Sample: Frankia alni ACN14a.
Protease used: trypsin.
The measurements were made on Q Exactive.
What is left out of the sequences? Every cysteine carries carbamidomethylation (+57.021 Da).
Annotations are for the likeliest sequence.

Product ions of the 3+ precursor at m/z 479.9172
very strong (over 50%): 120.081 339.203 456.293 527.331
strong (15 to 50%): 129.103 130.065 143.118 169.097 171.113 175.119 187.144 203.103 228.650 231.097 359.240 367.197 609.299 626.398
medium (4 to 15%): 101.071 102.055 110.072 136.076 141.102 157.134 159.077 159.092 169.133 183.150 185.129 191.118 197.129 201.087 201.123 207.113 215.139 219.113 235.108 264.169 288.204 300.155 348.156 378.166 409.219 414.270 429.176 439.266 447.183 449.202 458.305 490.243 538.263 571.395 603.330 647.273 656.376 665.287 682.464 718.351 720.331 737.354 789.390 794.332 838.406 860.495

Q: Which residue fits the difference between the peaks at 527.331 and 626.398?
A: Taking the difference yields 99.067, in agreement with valine (V), residue mass 99.068.

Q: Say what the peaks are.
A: y1 175.119, y2 288.204, y3 359.240, y4 456.293, y4 2+ 228.650, y5 527.331, y5 2+ 264.169, y6 626.398, y8 860.495, b2 231.097, b3 378.166, b4 449.202, y4-NH3 439.266, b6-H2O 647.273, b7-H2O 794.332, a2 203.103, internal AP-CO 141.102, internal VA-CO 143.118, internal AI-CO 157.134, internal AP 169.097, internal VA 171.113, internal AI 185.129, internal FA-CO 191.118, internal AE 201.087, internal SF-CO 207.113, internal FA 219.113, internal SF 235.108, internal VAPA 339.203, internal EFA 348.156, immonium E 102.055, immonium F 120.081

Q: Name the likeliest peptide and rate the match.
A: TEFAESFVAPAIR
Chance of being right: 0.99
Close rivals: none in contention

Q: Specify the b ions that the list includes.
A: b2, b3 and b4.

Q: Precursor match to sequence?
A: The calculated value is m/z 479.9173, and the resulting error is -0.1 ppm.

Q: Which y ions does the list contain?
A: y1, y2, y3, y4, y5, y6 and y8.